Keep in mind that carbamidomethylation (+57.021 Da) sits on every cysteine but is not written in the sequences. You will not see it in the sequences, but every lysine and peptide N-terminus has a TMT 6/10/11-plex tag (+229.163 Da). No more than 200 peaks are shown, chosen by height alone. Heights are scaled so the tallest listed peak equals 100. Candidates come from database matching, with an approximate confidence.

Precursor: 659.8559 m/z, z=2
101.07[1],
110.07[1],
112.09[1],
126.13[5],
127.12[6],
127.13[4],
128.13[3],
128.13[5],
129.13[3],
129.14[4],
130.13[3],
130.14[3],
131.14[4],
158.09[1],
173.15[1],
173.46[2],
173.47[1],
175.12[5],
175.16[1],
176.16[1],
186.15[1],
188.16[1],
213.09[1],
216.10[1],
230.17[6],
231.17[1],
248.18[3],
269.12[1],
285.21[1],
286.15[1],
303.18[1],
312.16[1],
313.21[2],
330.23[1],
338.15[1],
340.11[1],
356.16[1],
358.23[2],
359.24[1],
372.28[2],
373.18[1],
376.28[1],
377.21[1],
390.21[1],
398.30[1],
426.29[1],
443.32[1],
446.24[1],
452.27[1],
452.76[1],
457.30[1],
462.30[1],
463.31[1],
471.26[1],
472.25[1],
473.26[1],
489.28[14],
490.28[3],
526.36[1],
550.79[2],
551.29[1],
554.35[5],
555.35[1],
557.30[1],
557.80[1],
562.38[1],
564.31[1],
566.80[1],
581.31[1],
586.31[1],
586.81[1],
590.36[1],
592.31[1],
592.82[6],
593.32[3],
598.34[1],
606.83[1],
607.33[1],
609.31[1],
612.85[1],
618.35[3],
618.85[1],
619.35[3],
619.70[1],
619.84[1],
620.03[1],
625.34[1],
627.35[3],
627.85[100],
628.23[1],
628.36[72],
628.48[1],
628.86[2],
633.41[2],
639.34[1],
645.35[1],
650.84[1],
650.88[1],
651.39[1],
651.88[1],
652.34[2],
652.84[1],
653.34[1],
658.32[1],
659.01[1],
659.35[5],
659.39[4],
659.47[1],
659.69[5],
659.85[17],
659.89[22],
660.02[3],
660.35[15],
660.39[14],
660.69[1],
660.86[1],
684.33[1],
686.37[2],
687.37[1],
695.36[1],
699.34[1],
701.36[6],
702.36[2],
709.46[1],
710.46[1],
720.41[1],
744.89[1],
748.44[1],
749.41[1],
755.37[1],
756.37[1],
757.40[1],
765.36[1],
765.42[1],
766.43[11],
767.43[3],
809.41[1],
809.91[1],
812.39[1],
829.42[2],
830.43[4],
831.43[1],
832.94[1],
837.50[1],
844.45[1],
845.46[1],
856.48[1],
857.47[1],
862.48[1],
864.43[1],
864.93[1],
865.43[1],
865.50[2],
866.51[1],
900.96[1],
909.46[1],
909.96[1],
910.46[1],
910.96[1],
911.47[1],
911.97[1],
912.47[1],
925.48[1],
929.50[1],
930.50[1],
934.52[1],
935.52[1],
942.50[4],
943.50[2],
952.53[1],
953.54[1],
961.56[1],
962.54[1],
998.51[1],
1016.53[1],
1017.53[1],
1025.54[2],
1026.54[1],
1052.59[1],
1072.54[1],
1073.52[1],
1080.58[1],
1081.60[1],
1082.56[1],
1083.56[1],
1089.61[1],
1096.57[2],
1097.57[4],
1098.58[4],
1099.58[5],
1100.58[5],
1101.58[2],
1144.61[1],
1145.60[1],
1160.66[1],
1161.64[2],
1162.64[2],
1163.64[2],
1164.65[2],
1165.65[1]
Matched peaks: [(175.12, "y1 +R"), (303.18, "y2 +Q"), (390.21, "y3 +S"), (489.28, "y4 +V"), (701.36, "y6 +PD"), (829.42, "y7 +Q"), (942.50, "y8 +L"), (377.21, "b1 +M(+15.99)"), (618.35, "b3 +LQ"), (830.43, "b5 +PD"), (929.50, "b6 +V"), (1016.53, "b7 +S"), (158.09, "y1-NH3"), (286.15, "y2-NH3"), (373.18, "y3-NH3"), (471.26, "y4-H2O"), (472.25, "y4-NH3"), (684.33, "y6-NH3"), (812.39, "y7-NH3"), (925.48, "y8-NH3"), (426.29, "b2-CH4SO"), (554.35, "b3-CH4SO"), (766.43, "b5-CH4SO"), (865.50, "b6-CH4SO"), (952.53, "b7-CH4SO"), (998.51, "b7-H2O"), (1080.58, "b8-CH4SO"), (462.30, "a2"), (590.36, "a3"), (627.85, "precursor-CH4SO^2"), (659.85, "precursor^2"), (101.07, "imm(Q)"), (112.09, "imm(R-NH3)"), (230.17, "cleaved tag"), (126.13, "reporter"), (127.12, "reporter"), (127.13, "reporter"), (128.13, "reporter"), (128.13, "reporter"), (129.13, "reporter"), (129.14, "reporter"), (130.13, "reporter"), (130.14, "reporter"), (131.14, "reporter"), (231.17, "cleaved tag iso1"), (490.28, "y4 iso1"), (555.35, "b3-CH4SO iso1"), (628.36, "precursor-CH4SO^2 iso1"), (628.86, "precursor-CH4SO^2 iso2"), (660.35, "precursor^2 iso1"), (660.86, "precursor^2 iso2"), (702.36, "y6 iso1"), (767.43, "b5-CH4SO iso1"), (831.43, "b5 iso1"), (866.51, "b6-CH4SO iso1"), (930.50, "b6 iso1"), (943.50, "y8 iso1"), (953.54, "b7-CH4SO iso1"), (1017.53, "b7 iso1"), (1081.60, "b8-CH4SO iso1")]
Putative IDs:
1. M(+15.99)LQPDVSQR | very high
Mods: oxidation on M1
Molecular formula: C52[13C]4H96N15[15N]O18S
Precursor error: +4.4 ppm
Matched intensity: 65%
Bond coverage: 7 of 8
Protein: Testis-specific serine/threonine-protein kinase 2 (TSSK2, Q96PF2)
Position in protein: 252-260
Residues whose order the peaks leave open: P4-D5

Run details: Material from Homo sapiens was analysed. Sample conditions: material: sperm from semen; clinical group: normal. The proteins had been digested by trypsin. Run on Orbitrap Fusion, fragmented with HCD.